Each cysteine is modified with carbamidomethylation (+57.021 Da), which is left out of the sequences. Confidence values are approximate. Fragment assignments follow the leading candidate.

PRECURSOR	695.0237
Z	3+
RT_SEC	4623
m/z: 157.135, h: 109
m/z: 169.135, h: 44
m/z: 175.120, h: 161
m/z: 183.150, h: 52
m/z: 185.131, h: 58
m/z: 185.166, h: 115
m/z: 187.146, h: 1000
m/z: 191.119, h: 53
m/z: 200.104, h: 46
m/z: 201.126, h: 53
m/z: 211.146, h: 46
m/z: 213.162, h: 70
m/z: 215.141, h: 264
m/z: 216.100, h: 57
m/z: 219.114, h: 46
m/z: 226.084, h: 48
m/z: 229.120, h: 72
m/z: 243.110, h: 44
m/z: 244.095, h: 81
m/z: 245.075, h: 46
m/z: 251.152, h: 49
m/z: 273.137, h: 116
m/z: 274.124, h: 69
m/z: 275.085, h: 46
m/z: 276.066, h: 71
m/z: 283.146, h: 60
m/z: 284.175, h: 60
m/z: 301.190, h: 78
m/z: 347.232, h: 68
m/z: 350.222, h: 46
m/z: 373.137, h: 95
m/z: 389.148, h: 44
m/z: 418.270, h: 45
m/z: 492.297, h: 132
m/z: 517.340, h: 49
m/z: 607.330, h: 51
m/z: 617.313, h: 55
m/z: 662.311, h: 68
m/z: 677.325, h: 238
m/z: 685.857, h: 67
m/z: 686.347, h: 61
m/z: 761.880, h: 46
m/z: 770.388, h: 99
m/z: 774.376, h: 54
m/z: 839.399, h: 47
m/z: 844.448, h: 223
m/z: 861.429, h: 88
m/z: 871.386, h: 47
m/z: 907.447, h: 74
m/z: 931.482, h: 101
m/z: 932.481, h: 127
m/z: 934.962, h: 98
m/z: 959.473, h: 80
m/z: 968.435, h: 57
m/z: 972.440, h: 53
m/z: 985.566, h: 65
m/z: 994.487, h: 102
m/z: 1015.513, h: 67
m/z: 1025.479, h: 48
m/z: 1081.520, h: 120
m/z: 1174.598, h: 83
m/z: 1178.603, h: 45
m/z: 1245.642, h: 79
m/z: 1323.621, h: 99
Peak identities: y3 +SIK at 347.232 | y4 +A at 418.270 | y5 +V at 517.340 | y8 +PDD at 844.448 | y9 +D at 959.473 | y11 +SK at 1174.598 | y12 +A at 1245.642 | y14²⁺ +NY at 761.880 | y16²⁺ +AQ at 861.429 | y17²⁺ +F at 934.962 | b2 +TL at 215.141 | y4-NH3²⁺ at 201.126 | a2 at 187.146
Plausible peptides:
1. TLFAQNYASKDPDDVASIK [99%]
PTMs: none; Molecular formula: C92H143N23O32; Precursor error: +10.7 ppm; Backbone bonds with an ion: 10 of 18; Species: Bombyx mori
Probable second peptide in the scan: LCDEQLSNQSHYDFGLR/3 at m/z 694.65, with y1 at 175.120 | b2 at 274.124 | y4 at 492.297 | y6 at 770.388 | y7 at 907.447 | y8 at 994.487 | y11 at 1323.621

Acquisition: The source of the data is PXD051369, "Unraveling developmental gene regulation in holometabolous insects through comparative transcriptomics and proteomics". Taxonomy: Bombyx mori. The sample: material: whole animal; time: egg, freshly laid (white); stage: egg. The peptides result from digestion with trypsin. Which instrument and fragmentation? Orbitrap Exploris 480 and HCD.